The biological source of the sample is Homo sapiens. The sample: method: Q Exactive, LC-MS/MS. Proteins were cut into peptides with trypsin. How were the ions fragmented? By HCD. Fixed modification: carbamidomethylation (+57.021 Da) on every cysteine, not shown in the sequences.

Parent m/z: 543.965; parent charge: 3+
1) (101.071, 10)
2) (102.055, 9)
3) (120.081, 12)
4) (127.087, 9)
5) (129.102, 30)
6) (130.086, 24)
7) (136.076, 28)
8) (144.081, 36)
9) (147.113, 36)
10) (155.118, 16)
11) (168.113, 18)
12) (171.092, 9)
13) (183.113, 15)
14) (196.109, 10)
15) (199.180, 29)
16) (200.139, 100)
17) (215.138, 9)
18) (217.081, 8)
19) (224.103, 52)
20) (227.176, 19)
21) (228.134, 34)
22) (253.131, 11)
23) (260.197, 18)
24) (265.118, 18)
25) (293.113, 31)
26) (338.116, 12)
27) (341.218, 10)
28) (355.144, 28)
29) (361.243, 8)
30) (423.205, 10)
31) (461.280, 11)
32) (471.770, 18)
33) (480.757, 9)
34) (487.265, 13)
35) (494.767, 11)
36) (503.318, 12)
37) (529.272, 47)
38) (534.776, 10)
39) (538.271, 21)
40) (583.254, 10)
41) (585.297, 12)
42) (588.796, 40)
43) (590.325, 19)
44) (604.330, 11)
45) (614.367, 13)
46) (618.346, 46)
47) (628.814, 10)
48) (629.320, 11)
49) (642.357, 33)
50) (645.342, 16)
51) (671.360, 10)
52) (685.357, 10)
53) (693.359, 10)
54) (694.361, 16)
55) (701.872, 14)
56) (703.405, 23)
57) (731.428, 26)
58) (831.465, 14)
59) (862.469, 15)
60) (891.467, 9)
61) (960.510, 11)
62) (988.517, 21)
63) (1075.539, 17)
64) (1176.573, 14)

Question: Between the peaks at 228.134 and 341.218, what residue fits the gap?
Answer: Difference 113.084, in line with leucine or isoleucine (L/I) (residue mass 113.084).

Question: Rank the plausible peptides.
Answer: NILLTN(deam)EQLESARK - firm

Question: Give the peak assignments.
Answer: {"immonium Q": 101.071, "immonium E": 102.055, "y1-H2O+": 129.102, "y1-NH3+": 130.086, "y1+": 147.113, "a2+": 200.139, "b2+": 228.134, "b3+": 341.218, "y4+": 461.280, "y8++": 480.757, "y9-H2O++": 529.272, "y9++": 538.271, "y10++": 588.796, "y5+": 590.325, "y11++": 645.342, "y12-NH3++": 693.359, "y12++": 701.872, "y6+": 703.405, "y7+": 831.465, "y8+": 960.510, "y9+": 1075.539, "y10+": 1176.573}

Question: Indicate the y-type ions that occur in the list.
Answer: y1, y4, y5, y6, y7, y8, y9, y10, y11 and y12.

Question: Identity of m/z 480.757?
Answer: The peak at m/z 480.757 is y8++: the last 8 residues (EQLESARK), charge 2+.

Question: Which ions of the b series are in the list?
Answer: b2 and b3.

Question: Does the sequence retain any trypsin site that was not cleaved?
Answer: The enzyme failed to cut after R13, giving a count of 1.